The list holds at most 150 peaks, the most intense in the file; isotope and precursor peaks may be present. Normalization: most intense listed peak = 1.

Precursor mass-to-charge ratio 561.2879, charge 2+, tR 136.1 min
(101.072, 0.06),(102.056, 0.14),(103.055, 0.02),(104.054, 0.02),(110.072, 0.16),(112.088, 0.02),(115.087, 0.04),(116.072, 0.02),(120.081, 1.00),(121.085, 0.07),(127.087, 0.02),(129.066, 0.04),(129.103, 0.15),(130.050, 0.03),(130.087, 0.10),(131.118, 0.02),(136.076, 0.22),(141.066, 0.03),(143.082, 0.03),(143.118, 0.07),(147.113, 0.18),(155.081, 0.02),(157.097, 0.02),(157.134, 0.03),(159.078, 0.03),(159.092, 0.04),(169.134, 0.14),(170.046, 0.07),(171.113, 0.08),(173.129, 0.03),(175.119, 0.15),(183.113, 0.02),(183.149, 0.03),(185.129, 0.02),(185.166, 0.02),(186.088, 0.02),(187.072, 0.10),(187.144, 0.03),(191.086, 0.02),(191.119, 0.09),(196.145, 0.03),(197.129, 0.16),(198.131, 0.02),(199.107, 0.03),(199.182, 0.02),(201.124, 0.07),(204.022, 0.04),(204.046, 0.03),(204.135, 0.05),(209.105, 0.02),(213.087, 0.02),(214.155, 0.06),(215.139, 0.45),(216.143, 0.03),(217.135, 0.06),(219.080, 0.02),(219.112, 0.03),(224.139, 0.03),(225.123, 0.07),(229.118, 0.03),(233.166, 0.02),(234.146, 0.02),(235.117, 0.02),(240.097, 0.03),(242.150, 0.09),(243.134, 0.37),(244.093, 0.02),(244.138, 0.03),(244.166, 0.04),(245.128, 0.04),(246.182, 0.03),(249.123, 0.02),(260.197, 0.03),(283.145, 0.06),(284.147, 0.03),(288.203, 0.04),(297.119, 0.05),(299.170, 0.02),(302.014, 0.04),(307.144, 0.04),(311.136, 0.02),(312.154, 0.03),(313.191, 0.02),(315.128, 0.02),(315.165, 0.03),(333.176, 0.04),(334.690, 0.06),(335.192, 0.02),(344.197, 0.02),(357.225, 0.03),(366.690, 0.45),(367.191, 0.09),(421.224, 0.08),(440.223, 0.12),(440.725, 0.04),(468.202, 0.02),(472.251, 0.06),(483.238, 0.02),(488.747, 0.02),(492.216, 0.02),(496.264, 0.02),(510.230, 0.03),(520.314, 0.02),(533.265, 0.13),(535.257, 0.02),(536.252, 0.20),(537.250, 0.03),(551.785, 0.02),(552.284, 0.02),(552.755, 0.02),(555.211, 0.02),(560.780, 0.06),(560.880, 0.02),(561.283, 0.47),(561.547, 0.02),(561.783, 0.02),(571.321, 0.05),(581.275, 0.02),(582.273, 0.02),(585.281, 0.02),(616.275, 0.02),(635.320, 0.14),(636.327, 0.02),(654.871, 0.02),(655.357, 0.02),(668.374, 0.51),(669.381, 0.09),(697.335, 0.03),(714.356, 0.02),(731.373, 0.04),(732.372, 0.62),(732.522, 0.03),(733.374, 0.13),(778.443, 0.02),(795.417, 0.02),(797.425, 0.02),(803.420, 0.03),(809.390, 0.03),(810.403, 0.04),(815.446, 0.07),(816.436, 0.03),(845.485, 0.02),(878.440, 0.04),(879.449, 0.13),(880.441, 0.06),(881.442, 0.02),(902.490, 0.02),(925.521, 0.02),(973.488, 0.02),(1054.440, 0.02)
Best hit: ELFPVDVM[+15.9949]R
Reliability: 0.99
Modified residues: oxidation on M8; Formula: C50H80N12O15S; Theoretical neutral mass: 1120.5587 Da; Precursor error: +2.3 ppm; Intensity explained: 55%; Bonds covered: 6 of 8; Protein: Isobutyryl-CoA dehydrogenase, mitochondrial (ACAD8, Q9UKU7); Order not shown by the fragments: E1-L2, V7-M8
Peak assignments: 102.056 = a1; 104.054 = immonium M; 112.088 = immonium R-17; 120.081 = immonium F; 121.085 = immonium F isotope; 169.134 = internal-PV-28; 175.119 = y1; 197.129 = internal-PV; 198.131 = internal-PV isotope; 215.139 = a2; 216.143 = a2 isotope; 217.135 = internal-FP-28; 225.123 = b2-18; 243.134 = b2; 244.138 = b2 isotope; 245.128 = internal-FP; 312.154 = internal-PVD; 334.690 = y6-64^2+; 335.192 = y6-64^2+ isotope; 344.197 = internal-FPV; 357.225 = y3-64; 366.690 = y6^2+; 367.191 = y6^2+ isotope; 421.224 = y3; 440.223 = y7^2+; 440.725 = y7^2+ isotope; 472.251 = y4-64; 536.252 = y4; 571.321 = y5-64; 635.320 = y5; 636.327 = y5 isotope; 668.374 = y6-64; 669.381 = y6-64 isotope; 714.356 = y6-18; 732.372 = y6; 733.374 = y6 isotope; 815.446 = y7-64; 879.449 = y7

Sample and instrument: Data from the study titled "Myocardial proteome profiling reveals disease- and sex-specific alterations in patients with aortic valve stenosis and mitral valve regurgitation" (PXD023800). Sample: Homo sapiens. Sample conditions: run type: pooled QC; method: Q Exactive HF-X, label-free data-dependent acquisition, unfractionated. The enzyme used for digestion was trypsin. Fragmentation method: HCD.